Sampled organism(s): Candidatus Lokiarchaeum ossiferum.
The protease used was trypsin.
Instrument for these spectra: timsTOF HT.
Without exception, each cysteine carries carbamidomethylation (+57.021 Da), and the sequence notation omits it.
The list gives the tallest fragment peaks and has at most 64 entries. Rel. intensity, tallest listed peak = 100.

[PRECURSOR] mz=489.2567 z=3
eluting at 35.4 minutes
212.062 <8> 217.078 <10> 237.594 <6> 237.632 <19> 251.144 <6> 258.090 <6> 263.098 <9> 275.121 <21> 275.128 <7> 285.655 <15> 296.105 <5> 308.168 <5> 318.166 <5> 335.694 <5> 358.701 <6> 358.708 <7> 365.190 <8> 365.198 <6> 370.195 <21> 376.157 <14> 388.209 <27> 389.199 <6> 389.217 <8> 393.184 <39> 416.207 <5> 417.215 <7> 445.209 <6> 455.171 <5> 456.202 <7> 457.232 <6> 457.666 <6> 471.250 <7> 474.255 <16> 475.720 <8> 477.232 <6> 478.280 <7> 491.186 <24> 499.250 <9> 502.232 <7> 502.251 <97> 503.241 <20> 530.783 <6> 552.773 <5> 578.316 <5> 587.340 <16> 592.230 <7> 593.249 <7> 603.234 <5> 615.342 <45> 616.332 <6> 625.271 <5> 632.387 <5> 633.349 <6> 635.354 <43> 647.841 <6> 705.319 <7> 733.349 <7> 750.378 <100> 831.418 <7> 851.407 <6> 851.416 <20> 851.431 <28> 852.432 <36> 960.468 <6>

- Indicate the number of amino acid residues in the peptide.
  It contains 12 residues.

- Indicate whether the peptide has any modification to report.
  No, there is none to report.

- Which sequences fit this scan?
  - HHINLTDFNNIK, 99%

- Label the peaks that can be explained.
  y6 (750.378); b4 (502.251); b5 (615.342); y5 (635.354); y7 (851.431); b3 (388.209); b3-H2O (370.195); a5 (587.340); y8-NH3²⁺ (474.255); b2 (275.128); y6-NH3 (733.349); y4-NH3 (471.250); b7 (831.418); y7-H2O²⁺ (417.215); int. HINL (478.280); b6²⁺ (358.701); y9-H2O²⁺ (530.783); b8-H2O (960.468); b7²⁺ (416.207); b5²⁺ (308.168)